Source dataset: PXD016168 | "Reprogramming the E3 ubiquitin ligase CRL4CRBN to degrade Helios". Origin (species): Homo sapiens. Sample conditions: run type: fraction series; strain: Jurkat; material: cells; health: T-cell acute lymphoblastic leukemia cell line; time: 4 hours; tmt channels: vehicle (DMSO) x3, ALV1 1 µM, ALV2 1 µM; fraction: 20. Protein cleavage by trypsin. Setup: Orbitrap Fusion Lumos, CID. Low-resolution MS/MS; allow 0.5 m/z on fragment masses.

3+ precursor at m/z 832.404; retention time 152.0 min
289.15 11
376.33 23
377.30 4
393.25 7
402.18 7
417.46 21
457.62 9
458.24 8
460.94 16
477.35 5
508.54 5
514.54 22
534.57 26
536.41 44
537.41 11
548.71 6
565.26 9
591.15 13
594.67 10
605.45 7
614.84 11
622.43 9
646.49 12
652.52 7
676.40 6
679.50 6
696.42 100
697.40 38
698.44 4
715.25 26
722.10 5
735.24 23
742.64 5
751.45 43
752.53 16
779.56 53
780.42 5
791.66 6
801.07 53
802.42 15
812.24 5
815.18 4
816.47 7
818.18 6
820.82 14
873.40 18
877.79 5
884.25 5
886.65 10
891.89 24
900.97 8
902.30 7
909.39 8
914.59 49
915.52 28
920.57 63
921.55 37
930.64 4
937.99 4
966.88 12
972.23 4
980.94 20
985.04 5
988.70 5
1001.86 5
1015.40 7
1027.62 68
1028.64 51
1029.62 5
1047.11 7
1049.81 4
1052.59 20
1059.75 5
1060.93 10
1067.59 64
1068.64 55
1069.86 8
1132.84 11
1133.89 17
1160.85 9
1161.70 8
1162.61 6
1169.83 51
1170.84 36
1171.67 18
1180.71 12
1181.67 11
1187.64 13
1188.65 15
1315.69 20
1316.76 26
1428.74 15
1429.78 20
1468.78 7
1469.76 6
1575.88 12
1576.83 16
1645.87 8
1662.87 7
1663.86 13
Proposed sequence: [TMT6plex]-YTQEYIC[Carbamidomethyl]QIFSHC[Carbamidomethyl]C[Carbamidomethyl]K[TMT6plex]
Match probability: 99%
Other contenders: nothing close
Calculated mass: 2494.1849 Da; Intensity explained: 63%; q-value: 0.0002; Source protein: Armadillo repeat-containing protein 8 (ARMC8, Q8IUR7); Residues the ladder does not order: T2-Q3
Annotation:
ion	m/z
y1	376.33
y1 M+1	377.30
b1	393.25
y4++	417.46
y5++	460.94
b6++	514.54
y6++	534.57
y2	536.41
y2 M+1	537.41
y7++	591.15
b7++	594.67
b3-NH3	605.45
b3	622.43
y3	696.42
y3 M+1	697.40
b9++	715.25
y9++	735.24
b4	751.45
b4 M+1	752.53
b10-H2O++	779.56
y10++	791.66
y4-NH3	816.47
y11++	873.40
b5	914.59
b5 M+1	915.52
y5	920.57
y5 M+1	921.55
b13++	980.94
b6	1027.62
b6 M+1	1028.64
b14++	1060.93
y6	1067.59
y6 M+1	1068.64
y7	1180.71
b7	1187.64
b8	1315.69
b9	1428.74
y9	1468.78
y9 M+1	1469.76
b10	1575.88
b11-NH3	1645.87
b11	1662.87